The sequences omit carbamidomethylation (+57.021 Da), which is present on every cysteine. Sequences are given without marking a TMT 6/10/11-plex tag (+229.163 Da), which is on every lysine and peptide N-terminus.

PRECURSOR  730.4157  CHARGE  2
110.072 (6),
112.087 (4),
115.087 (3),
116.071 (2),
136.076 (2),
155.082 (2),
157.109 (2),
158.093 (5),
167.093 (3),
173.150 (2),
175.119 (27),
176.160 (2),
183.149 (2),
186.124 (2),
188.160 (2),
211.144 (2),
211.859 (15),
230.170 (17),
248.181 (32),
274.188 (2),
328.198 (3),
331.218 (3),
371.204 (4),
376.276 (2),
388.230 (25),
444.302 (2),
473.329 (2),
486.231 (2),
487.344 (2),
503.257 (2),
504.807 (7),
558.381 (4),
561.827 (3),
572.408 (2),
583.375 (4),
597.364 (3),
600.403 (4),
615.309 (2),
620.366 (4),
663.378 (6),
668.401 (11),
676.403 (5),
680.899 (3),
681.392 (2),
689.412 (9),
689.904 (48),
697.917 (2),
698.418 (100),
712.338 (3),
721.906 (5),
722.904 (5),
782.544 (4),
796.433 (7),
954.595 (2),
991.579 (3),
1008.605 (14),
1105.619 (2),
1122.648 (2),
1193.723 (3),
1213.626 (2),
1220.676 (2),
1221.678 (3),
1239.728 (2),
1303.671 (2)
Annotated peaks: 175.119 [y_1], 274.188 [y_2], 388.230 [y_3], 503.257 [y_4], 331.218 [b_1], 444.302 [b_2], 600.403 [b_3], 157.109 [y_1-H2O], 158.093 [y_1-NH3], 371.204 [y_3-NH3], 486.231 [y_4-NH3], 796.433 [y_7-CH4SO], 583.375 [b_3-NH3], 1008.605 [b_7-CH4SO], 1122.648 [b_8-CH4SO], 572.408 [a_3], 698.418 [precursor-CH4SO²⁺], 721.906 [precursor-NH3²⁺], 112.087 [immonium R-NH3], 230.170 [intact tag]
Candidate: TLRPLM(ox)DNVR
Confidence: 0.99
Close rivals: nothing close
Mods: oxidation on M6 | Molecular formula: C59[13C]4H111N18[15N]O18S | Monoisotopic mass: 1458.8180 Da | Mass error: -0.8 ppm | Matched intensity: 51% | Bond coverage: 7 of 9

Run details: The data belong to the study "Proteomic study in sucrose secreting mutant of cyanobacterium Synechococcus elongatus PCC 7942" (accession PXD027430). The biological source of the sample is Synechococcus elongatus PCC 7942 = FACHB-805. Proteolysis: trypsin. Data were collected on Q Exactive HF.